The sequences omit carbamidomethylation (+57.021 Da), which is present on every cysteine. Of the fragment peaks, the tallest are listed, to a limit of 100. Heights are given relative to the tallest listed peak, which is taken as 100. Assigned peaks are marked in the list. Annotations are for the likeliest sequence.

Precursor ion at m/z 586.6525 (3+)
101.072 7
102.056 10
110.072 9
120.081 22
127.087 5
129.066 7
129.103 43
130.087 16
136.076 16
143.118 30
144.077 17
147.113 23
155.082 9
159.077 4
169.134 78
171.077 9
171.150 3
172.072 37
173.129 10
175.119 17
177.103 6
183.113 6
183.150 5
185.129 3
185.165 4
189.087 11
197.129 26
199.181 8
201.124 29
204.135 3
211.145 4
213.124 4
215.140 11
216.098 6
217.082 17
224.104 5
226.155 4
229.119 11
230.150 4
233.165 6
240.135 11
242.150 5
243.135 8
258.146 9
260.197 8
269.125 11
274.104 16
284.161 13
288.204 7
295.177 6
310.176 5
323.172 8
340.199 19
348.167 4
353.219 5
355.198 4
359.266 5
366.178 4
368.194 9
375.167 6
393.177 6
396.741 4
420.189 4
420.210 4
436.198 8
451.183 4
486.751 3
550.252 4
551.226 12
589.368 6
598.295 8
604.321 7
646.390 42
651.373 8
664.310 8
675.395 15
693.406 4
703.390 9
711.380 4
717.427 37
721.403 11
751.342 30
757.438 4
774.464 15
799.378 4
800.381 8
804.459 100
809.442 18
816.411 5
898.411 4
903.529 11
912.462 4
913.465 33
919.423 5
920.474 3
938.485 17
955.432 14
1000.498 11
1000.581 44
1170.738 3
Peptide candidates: no reliable match
Observed mass: 1756.936 Da

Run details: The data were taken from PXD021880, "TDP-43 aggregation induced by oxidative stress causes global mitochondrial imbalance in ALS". The material is from Mus musculus. Protein digestion was performed with trypsin. Mass spectrometer: Q Exactive HF. Multiply charged fragments may be listed at their singly charged m/z, since the data were charge-deconvoluted.